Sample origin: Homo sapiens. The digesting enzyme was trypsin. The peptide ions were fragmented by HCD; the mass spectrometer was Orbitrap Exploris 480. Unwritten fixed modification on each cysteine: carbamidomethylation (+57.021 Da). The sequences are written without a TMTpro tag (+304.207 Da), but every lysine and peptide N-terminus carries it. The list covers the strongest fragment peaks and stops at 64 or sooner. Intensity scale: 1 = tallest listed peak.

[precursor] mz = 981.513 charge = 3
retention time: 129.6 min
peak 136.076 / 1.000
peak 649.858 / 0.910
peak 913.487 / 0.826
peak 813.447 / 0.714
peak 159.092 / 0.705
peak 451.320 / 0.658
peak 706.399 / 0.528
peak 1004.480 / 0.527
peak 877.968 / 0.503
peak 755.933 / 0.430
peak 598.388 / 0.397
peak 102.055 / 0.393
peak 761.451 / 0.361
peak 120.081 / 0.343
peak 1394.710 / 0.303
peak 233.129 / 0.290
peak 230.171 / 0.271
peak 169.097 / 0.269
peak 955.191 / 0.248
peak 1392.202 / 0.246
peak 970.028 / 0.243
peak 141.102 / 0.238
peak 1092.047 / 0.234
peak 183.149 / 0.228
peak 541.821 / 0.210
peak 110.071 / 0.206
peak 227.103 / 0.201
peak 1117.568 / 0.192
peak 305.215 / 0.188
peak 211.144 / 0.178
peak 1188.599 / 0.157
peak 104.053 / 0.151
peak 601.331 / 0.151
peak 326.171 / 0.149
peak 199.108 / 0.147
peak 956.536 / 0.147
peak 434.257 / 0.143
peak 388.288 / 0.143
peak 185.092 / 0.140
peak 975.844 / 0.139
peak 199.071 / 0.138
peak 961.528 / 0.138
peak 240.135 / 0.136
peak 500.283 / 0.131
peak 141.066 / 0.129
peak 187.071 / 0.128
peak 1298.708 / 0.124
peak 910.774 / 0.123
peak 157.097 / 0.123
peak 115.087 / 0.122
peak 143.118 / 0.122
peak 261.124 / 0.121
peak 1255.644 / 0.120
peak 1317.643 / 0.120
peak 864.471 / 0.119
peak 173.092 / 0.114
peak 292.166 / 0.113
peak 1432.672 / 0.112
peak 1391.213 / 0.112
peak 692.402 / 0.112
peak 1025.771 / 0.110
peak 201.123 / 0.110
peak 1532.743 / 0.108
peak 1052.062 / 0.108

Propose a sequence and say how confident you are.
1. ETKDTDIVDEAIY[Phospho]YFK | 98%

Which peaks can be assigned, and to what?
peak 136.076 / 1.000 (imm. Y)
peak 649.858 / 0.910 (b6 2+)
peak 913.487 / 0.826 (b11 2+)
peak 813.447 / 0.714 (b9 2+)
peak 159.092 / 0.705 (unassigned)
peak 451.320 / 0.658 (y1)
peak 706.399 / 0.528 (b7 2+)
peak 1004.480 / 0.527 (y4)
peak 877.968 / 0.503 (b10 2+)
peak 755.933 / 0.430 (b8 2+)
peak 598.388 / 0.397 (y2)
peak 102.055 / 0.393 (imm. E)
peak 761.451 / 0.361 (y3)
peak 120.081 / 0.343 (imm. F)
peak 1394.710 / 0.303 (unassigned)
peak 233.129 / 0.290 (unassigned)
peak 230.171 / 0.271 (unassigned)
peak 169.097 / 0.269 (unassigned)
peak 955.191 / 0.248 (unassigned)
peak 1392.202 / 0.246 (unassigned)
peak 970.028 / 0.243 (b12 2+)
peak 141.102 / 0.238 (unassigned)
peak 1092.047 / 0.234 (unassigned)
peak 183.149 / 0.228 (unassigned)
peak 541.821 / 0.210 (b4 2+)
peak 110.071 / 0.206 (unassigned)
peak 227.103 / 0.201 (unassigned)
peak 1117.568 / 0.192 (y5)
peak 305.215 / 0.188 (tag ion)
peak 211.144 / 0.178 (unassigned)
peak 1188.599 / 0.157 (y6)
peak 104.053 / 0.151 (unassigned)
peak 601.331 / 0.151 (unassigned)
peak 326.171 / 0.149 (unassigned)
peak 199.108 / 0.147 (unassigned)
peak 956.536 / 0.147 (unassigned)
peak 434.257 / 0.143 (b1)
peak 388.288 / 0.143 (unassigned)
peak 185.092 / 0.140 (unassigned)
peak 975.844 / 0.139 (precursor-NH3 3+)
peak 199.071 / 0.138 (unassigned)
peak 961.528 / 0.138 (unassigned)
peak 240.135 / 0.136 (unassigned)
peak 500.283 / 0.131 (unassigned)
peak 141.066 / 0.129 (unassigned)
peak 187.071 / 0.128 (unassigned)
peak 1298.708 / 0.124 (b6)
peak 910.774 / 0.123 (unassigned)
peak 157.097 / 0.123 (unassigned)
peak 115.087 / 0.122 (unassigned)
peak 143.118 / 0.122 (unassigned)
peak 261.124 / 0.121 (unassigned)
peak 1255.644 / 0.120 (unassigned)
peak 1317.643 / 0.120 (y7)
peak 864.471 / 0.119 (unassigned)
peak 173.092 / 0.114 (unassigned)
peak 292.166 / 0.113 (unassigned)
peak 1432.672 / 0.112 (y8)
peak 1391.213 / 0.112 (unassigned)
peak 692.402 / 0.112 (unassigned)
peak 1025.771 / 0.110 (unassigned)
peak 201.123 / 0.110 (unassigned)
peak 1532.743 / 0.108 (unassigned)
peak 1052.062 / 0.108 (unassigned)